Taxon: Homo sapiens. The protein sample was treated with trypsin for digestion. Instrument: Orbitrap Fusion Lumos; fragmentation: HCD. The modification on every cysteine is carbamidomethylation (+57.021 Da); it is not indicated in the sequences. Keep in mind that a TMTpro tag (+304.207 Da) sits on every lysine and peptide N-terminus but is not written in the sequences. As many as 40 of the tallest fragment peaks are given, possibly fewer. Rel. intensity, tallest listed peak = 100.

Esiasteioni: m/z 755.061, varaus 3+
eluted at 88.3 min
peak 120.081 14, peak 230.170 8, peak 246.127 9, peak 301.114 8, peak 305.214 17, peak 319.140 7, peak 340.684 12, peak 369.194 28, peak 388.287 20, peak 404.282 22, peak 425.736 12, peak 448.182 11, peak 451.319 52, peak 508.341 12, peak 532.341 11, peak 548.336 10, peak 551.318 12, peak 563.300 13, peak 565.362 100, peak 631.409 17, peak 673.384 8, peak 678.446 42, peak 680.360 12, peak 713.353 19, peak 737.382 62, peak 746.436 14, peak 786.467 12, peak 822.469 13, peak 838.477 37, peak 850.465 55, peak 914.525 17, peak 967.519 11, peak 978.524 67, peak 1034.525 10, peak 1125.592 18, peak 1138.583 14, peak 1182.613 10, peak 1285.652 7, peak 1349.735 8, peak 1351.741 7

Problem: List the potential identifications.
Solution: VM[Oxidation]EGLQFGNECLNK
Confidence: 0.99

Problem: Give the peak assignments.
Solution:
120.081: immonium F
301.114: internal-GNE
305.214: cleaved tag
319.140: internal-FGN
404.282: b1
448.182: internal-FGNE
451.319: y1
548.336: y2-NH3
551.318: b2
565.362: y2
673.384: b4-CH4SO
678.446: y3
680.360: b3
737.382: b4
786.467: b5-CH4SO
822.469: a5
838.477: y4
850.465: b5
914.525: b6-CH4SO
967.519: y5
978.524: b6
1125.592: b7
1138.583: y7
1182.613: b8
1285.652: y8

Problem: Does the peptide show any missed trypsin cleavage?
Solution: Zero.

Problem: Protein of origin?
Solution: Charged multivesicular body protein 6 (CHMP6, Q96FZ7), residues 100 to 113.

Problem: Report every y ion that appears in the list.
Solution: y1, y2, y3, y4, y5, y7 and y8.